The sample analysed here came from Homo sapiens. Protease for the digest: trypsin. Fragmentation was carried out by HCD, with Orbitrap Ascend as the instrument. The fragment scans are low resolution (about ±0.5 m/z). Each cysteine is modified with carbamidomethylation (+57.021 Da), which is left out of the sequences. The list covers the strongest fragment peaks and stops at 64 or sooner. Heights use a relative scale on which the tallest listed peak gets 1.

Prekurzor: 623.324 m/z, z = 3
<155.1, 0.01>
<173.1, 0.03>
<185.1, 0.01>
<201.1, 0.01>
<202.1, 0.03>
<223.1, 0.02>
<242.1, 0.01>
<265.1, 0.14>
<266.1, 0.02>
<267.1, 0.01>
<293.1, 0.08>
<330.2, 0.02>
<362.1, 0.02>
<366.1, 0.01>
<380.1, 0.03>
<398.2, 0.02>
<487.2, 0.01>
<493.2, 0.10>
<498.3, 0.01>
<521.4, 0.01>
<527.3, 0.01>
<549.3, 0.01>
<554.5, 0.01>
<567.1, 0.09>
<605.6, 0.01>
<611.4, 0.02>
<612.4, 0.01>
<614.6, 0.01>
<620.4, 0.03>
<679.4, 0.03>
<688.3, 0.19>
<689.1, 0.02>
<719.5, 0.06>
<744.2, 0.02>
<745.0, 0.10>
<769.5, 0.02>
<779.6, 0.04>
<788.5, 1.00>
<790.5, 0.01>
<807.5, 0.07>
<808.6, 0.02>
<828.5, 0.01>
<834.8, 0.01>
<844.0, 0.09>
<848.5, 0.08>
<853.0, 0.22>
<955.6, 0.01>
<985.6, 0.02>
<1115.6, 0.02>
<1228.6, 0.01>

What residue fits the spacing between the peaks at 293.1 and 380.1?
The distance between the peaks is 87.0, which fits the residue mass of serine (S), 87.0.

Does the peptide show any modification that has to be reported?
Yes, it bears a heavy SILAC label on R8 and a heavy SILAC label on R15.

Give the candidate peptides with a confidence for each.
YESLELCR(+10)PVLQQGR(+10)
Confidence in the match: almost certain

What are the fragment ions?
| m/z | ion |
|---|---|
| 611.4 | y5 |
| 807.5 | y7 |
| 567.1 | y9 2+ |
| 688.3 | y11 2+ |
| 745.0 | y12 2+ |
| 788.5 | y13 2+ |
| 853.0 | y14 2+ |
| 293.1 | b2 |
| 380.1 | b3 |
| 493.2 | b4 |
| 679.4 | y11-H2O 2+ |
| 779.6 | y13-H2O 2+ |
| 844.0 | y14-H2O 2+ |
| 362.1 | b3-H2O |
| 620.4 | b10-H2O 2+ |
| 265.1 | a2 |
| 808.6 | y7 iso1 |

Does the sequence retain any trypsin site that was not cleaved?
Zero.